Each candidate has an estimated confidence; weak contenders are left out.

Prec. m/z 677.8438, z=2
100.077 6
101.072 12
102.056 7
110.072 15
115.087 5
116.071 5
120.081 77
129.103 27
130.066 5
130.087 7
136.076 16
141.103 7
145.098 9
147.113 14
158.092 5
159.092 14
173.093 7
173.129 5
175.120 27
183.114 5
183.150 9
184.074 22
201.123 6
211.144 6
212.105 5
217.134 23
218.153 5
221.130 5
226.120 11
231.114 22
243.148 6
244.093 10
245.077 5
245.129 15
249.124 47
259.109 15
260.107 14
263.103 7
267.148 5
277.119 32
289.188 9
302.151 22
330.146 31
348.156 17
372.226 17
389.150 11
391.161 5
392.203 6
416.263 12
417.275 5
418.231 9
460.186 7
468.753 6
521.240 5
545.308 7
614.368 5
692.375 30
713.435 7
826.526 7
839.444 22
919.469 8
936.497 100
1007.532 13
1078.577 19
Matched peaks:
101.07,imm(Q)
102.06,a1
120.08,imm(F)
158.09,y1-NH3
175.12,y1
217.13,internal PF-CO
245.13,internal PF
249.12,a2
259.11,b2-H2O
277.12,b2
330.15,b3-H2O
348.16,b3
416.26,y3
468.75,y7^2
521.24,internal PFFE
545.31,y4
692.38,y5
839.44,y6
919.47,y7-NH3
936.50,y7
1007.53,y8
1078.58,y9
Peptide: EFAAPFFEQLR, 0.99
Modified residues: none; Intensity explained: 57%; Cleavages seen: 8 of 10; Measured neutral mass: 1353.673 Da; Residues the ladder does not order: E1-F2, Q9-L10

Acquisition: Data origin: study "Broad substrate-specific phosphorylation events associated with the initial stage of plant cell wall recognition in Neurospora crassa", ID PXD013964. Species sampled: Neurospora crassa. Sample details: strain: FGSC 2489; genotype: wild type; medium: Vogel's salts, pre-grown on 2% sucrose; treatment: D-xylose; dose: 2 mM; time: 2 minute. Digestion enzyme: trypsin. Acquisition was done on Q Exactive.